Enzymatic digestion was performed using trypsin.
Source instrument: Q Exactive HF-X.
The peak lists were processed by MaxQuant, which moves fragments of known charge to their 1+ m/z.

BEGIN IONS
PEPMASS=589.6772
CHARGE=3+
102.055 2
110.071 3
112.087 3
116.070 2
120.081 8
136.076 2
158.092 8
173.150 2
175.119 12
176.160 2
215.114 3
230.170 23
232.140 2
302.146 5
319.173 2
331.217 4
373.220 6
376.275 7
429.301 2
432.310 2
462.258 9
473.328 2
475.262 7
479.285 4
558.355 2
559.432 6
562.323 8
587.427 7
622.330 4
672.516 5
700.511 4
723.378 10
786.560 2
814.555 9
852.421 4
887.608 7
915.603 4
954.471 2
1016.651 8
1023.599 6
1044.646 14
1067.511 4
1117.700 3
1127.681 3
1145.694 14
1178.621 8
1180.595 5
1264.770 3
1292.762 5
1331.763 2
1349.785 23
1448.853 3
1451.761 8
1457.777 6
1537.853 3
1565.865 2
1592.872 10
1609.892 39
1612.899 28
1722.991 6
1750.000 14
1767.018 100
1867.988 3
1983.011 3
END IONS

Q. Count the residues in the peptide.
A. The peptide is 12 residues long.

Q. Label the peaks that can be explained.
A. 175.119 y1, 232.140 y2, 319.173 y3, 475.262 y5, 622.330 y6, 723.378 y7, 852.421 y8, 1067.511 y10, 1180.595 y11, 587.427 b1, 700.511 b2, 814.555 b3, 915.603 b4, 1044.646 b5, 1145.694 b6, 1292.762 b7, 1349.785 b8, 1448.853 b9, 158.092 y1-NH3, 215.114 y2-NH3, 302.146 y3-NH3, 1127.681 b6-H2O, 1331.763 b8-H2O, 559.432 a1, 672.516 a2, 786.560 a3, 887.608 a4, 1016.651 a5, 1117.700 a6, 1264.770 a7, 1767.018 precursor, 102.055 E immonium, 112.087 R-NH3 immonium, 120.081 F immonium, 230.170 intact tag

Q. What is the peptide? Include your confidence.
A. (tmt)-K(tmt)LNTETFGVSGR (firm)